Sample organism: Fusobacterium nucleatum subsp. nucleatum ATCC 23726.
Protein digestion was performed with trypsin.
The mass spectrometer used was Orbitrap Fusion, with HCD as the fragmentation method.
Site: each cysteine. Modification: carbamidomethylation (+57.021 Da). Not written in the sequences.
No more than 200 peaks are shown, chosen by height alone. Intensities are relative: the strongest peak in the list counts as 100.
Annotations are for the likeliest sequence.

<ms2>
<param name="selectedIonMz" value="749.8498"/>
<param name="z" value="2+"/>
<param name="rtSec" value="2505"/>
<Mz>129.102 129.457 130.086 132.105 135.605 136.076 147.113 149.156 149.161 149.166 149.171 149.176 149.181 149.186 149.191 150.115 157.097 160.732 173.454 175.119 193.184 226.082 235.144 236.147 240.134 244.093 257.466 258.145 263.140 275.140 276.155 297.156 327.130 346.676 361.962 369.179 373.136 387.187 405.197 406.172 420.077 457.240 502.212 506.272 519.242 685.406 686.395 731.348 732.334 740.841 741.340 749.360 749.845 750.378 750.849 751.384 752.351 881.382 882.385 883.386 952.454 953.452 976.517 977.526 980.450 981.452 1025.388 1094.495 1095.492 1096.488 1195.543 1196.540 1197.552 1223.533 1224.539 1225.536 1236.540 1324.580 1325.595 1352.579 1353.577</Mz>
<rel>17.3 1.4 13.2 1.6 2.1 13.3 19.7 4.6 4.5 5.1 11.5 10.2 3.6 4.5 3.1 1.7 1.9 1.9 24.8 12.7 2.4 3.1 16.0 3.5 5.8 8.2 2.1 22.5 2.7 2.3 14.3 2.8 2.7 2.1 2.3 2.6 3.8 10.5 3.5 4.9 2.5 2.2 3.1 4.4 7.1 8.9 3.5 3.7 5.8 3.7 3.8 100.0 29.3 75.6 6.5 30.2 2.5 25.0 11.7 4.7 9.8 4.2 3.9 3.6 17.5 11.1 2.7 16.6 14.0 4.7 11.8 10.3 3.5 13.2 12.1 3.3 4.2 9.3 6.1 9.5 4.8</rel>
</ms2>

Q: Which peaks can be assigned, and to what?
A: 147.113 (y_1); 276.155 (y_2); 405.197 (y_3); 519.242 (y_4); 263.140 (b_2); 506.272 (b_4); 881.382 (b_7); 980.450 (b_8); 1094.495 (b_9); 1223.533 (b_10); 1352.579 (b_11); 129.102 (y_1-H2O); 130.086 (y_1-NH3); 258.145 (y_2-H2O); 387.187 (y_3-H2O); 502.212 (y_4-NH3); 732.334 (b_6-H2O); 235.144 (a_2); 952.454 (a_8); 1195.543 (a_10); 1324.580 (a_11); 740.841 (parent-H2O²⁺); 749.845 (parent²⁺); 226.082 (internal NE-H2O); 244.093 (internal NE); 373.136 (internal NEE); 136.076 (immonium Y); 236.147 (a_2 M+1); 741.340 (parent-H2O²⁺ M+1); 882.385 (b_7 M+1); 883.386 (b_7 M+2); 953.452 (a_8 M+1); 981.452 (b_8 M+1); 1095.492 (b_9 M+1); 1096.488 (b_9 M+2); 1196.540 (a_10 M+1); 1197.552 (a_10 M+2); 1224.539 (b_10 M+1); 1225.536 (b_10 M+2); 1325.595 (a_11 M+1); 1353.577 (b_11 M+1)

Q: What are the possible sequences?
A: YVSREDMVNEEK [99%]

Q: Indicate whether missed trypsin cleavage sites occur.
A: Yes, 1; the enzyme did not cut after R4.

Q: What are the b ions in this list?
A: b2, b4, b7, b8, b9, b10 and b11.

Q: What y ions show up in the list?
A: y1, y2, y3 and y4.

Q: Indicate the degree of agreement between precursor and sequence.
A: Using the theoretical m/z of 749.8458, one obtains an error of +5.4 ppm.